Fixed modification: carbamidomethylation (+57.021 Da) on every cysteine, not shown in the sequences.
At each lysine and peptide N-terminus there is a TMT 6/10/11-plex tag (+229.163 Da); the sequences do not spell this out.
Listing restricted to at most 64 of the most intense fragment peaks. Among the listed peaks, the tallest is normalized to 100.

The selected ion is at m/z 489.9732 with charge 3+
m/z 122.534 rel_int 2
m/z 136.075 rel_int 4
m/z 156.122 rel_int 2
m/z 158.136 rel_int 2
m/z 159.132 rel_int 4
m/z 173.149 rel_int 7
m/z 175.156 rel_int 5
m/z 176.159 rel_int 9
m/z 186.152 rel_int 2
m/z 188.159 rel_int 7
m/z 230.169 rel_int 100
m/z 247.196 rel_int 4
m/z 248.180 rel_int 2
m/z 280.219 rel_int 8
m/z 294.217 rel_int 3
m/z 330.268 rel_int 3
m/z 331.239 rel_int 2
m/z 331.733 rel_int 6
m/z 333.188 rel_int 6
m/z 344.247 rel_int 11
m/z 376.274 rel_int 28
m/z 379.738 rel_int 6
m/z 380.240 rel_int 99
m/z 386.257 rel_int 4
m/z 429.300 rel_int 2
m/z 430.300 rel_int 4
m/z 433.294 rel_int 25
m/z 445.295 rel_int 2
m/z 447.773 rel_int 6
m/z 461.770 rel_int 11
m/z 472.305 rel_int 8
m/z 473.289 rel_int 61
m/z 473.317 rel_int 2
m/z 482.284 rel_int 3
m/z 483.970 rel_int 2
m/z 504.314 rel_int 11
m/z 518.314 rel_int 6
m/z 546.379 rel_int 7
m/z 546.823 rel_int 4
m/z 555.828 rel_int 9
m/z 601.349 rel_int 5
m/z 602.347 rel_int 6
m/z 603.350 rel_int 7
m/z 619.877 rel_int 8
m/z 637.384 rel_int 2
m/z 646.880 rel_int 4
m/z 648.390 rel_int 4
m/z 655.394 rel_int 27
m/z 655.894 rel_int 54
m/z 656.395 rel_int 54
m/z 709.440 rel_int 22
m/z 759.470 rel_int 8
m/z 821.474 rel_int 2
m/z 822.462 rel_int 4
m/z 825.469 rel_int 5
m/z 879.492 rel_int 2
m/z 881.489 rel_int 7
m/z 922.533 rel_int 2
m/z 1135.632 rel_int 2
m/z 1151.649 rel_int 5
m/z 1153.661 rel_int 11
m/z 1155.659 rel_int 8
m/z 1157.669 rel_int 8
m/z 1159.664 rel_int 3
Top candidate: KGDYLGK 99%
PTMs: only the fixed ones
Formula: C59[13C]12H117N12[15N]3O17
Precursor error: -6.0 ppm
Share of listed intensity explained: 44%
Cleavages seen: 5 of 6
Annotation: {"136.075": "imm. Y", "230.169": "tag ion", "294.217": "b1(2+)", "376.274": "y1", "380.240": "b3(2+)", "433.294": "y2", "461.770": "b4(2+)", "483.970": "p-18(3+)", "518.314": "b5(2+)", "546.379": "y3", "546.823": "b6(2+)", "709.440": "y4", "759.470": "b3", "881.489": "y6", "922.533": "b4"}

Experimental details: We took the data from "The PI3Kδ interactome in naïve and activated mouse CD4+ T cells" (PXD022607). The sample material stems from Mus musculus. Recorded for this sample: material: CD4+ T cell blasts; extract: streptavidin affinity purification; mixed: p110δ-AviTag vs control pull-down, unstimulated vs TCR-stimulated. The digesting enzyme was trypsin. Acquired on Q Exactive Plus with HCD.